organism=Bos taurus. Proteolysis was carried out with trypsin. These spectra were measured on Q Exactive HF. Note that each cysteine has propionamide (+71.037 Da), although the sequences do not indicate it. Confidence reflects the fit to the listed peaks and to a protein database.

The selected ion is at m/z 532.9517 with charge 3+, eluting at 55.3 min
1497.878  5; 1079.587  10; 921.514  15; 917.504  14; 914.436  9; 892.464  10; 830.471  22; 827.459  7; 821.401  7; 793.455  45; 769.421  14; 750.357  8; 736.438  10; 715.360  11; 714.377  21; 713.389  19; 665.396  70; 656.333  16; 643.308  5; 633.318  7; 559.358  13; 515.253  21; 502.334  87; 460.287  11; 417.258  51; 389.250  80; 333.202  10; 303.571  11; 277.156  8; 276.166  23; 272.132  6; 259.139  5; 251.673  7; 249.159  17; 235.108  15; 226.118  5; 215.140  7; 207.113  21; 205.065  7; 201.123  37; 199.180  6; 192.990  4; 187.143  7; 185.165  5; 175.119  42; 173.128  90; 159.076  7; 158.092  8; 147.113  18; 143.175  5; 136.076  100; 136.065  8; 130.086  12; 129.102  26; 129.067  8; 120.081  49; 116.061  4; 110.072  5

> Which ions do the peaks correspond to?
ion	m/z
y1 +R	175.12
y2 +T	276.17
y3 +L	389.25
y4 +I	502.33
y4 2+	251.67
y5 +Y	665.40
y5 2+	333.20
y6 +A	736.44
y7 +G	793.46
y9 +GA	921.51
y11 +GT	1079.59
b2 +SI	201.12
y1-NH3	158.09
y2-NH3	259.14
y13-H2O 2+	633.32
b11-H2O	914.44
a2	173.13
int(GA)	129.07
int(GT)	159.08
int(LT-CO)	187.14
int(GM[Oxidation])	205.07
int(AY-CO)	207.11
int(LT)	215.14
int(AY)	235.11
int(YI-CO)	249.16
int(YI)	277.16
imm. Y	136.08

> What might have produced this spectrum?
SIIGM[Oxidation]GTGAGAYILTR 0.99

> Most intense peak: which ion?
It is imm. Y at m/z 136.076: the immonium ion of tyrosine.

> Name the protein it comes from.
Protein NDRG1 (NDRG1, Q3SYX0), residues 133 to 148.

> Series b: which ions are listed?
b2.

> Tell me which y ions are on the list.
y1, y2, y3, y4, y5, y6, y7, y9 and y11.